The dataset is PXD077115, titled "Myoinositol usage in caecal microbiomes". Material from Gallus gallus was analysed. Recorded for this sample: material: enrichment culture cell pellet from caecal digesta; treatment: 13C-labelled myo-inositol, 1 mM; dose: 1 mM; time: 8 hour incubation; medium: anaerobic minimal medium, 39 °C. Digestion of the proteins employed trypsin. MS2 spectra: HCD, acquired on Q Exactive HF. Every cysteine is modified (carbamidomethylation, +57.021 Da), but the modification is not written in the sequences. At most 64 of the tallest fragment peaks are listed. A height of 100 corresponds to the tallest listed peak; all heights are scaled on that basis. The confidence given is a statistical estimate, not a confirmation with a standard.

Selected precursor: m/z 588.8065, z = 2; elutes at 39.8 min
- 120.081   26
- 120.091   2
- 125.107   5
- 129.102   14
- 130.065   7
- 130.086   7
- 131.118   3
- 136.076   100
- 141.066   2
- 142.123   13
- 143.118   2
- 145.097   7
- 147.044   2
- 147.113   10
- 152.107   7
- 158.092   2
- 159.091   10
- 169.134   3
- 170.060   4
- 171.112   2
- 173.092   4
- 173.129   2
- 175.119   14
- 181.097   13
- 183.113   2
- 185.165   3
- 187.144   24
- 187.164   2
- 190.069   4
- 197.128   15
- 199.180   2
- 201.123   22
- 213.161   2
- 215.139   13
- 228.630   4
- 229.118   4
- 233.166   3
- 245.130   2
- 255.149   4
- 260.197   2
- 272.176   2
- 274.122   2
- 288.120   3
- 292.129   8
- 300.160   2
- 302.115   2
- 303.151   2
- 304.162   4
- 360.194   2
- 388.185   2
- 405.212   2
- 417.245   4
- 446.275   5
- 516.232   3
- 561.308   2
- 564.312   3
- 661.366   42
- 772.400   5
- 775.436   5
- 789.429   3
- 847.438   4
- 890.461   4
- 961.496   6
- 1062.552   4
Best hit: [Gln->pyro-Glu]-QLYQPFLER (prob. 99%)
Formula: C56H81N13O15 | Theoretical neutral mass: 1175.5975 Da | Precursor mass error: +0.8 ppm | Matched intensity: 48% | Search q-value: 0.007 | Protein match: Unconventional myosin-Ia (MYO1A, P47807) | Residues whose order the peaks leave open: Q1-Y3
Fragment ions:
* 136.08 = imm Y
* 661.37 = y5
* 120.08 = imm F
* 197.13 = a2
* 175.12 = y1
* 292.13 = internal-YQ
* 772.40 = y6-NH3
* 304.16 = y2
* 417.25 = y3
* 564.31 = y4
* 789.43 = y6
* 360.19 = a3
* 388.19 = b3
* 405.21 = internal-LYQ
* 158.09 = y1-NH3
* 245.13 = internal-PF